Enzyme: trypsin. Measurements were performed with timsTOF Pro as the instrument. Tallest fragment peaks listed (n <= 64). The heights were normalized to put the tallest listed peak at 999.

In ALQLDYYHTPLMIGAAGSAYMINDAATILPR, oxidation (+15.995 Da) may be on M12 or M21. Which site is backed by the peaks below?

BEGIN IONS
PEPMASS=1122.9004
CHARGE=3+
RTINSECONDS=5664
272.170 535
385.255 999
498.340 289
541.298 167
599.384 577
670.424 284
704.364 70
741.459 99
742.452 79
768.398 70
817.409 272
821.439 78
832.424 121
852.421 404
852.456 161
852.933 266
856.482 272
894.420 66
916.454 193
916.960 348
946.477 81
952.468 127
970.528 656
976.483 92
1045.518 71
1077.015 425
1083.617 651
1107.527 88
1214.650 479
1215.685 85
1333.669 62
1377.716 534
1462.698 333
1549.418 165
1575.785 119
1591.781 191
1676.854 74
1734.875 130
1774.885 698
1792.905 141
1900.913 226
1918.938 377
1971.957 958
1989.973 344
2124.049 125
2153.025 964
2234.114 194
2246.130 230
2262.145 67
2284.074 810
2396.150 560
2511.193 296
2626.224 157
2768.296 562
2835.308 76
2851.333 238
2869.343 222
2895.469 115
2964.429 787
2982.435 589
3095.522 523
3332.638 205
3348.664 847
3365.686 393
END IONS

The ion evidence from y12 at 1377.716, b16 at 1774.885 and b20 at 2153.025 matches a modified M12 and not a modification on M21. With the modification at M12, the peptide reads ALQLDYYHTPLM(ox)IGAAGSAYMINDAATILPR.

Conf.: secure, 99%
Peak annotations: 272.170 [y2], 385.255 [y3], 498.340 [y4], 541.298 [b5], 599.384 [y5], 670.424 [y6], 704.364 [b6], 741.459 [y7], 768.398 [y14++], 832.424 [y16++], 852.421 [b15++], 856.482 [y8], 916.454 [b17++], 916.960 [b17++ M+1], 970.528 [y9], 1077.015 [b20++], 1083.617 [y10], 1214.650 [y11], 1377.716 [y12], 1462.698 [b12], 1575.785 [b13], 1591.781 [y29++], 1734.875 [y17], 1774.885 [b16], 1900.913 [b18-H2O], 1918.938 [b18], 1971.957 [b19-H2O], 1989.973 [b19], 2153.025 [b20], 2262.145 [y22], 2284.074 [b21], 2511.193 [b23], 2626.224 [b24], 2768.296 [b26], 2851.333 [b27-H2O], 2869.343 [b27], 2964.429 [b28-H2O], 2982.435 [b28], 3095.522 [b29]